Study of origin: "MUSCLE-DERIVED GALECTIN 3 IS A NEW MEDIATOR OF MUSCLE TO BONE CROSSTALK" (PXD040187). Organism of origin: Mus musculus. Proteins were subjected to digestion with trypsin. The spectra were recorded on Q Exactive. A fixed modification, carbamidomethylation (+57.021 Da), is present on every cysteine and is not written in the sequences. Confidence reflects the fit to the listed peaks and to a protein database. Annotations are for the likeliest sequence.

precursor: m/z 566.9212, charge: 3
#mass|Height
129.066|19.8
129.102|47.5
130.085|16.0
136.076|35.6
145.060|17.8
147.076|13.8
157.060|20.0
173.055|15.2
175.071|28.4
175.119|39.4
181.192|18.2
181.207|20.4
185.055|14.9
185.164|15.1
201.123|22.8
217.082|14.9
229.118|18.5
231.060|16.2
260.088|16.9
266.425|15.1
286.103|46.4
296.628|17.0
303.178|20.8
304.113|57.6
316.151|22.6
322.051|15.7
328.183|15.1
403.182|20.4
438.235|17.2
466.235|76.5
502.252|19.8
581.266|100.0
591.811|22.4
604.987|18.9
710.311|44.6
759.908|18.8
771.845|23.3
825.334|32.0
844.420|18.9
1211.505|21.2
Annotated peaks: 175.119 (y1 +R), 303.178 (y2 +Q), 466.235 (y3 +Y), 581.266 (y4 +D), 710.311 (y5 +E), 825.334 (y6 +D), 175.071 (b2 +SS), 304.113 (b3 +E), 403.182 (b4 +V), 502.252 (b5 +V), 157.060 (b2-H2O), 286.103 (b3-H2O), 147.076 (a2), 145.060 (internal SG), 173.055 (internal GD), 201.123 (internal LS), 217.082 (internal SE), 229.118 (internal EV), 231.060 (internal DD), 260.088 (internal SGD), 316.151 (internal SEV), 136.076 (imm Y)
Possible sequences:
  SSEVVLSGDDEDYQR, 99%
Modified residues: none; Chemical formula: C69H107N19O31; Share of listed intensity explained: 66%; Backbone bonds with an ion: 10 of 14; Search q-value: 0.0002; Order not shown by the fragments: L6-D9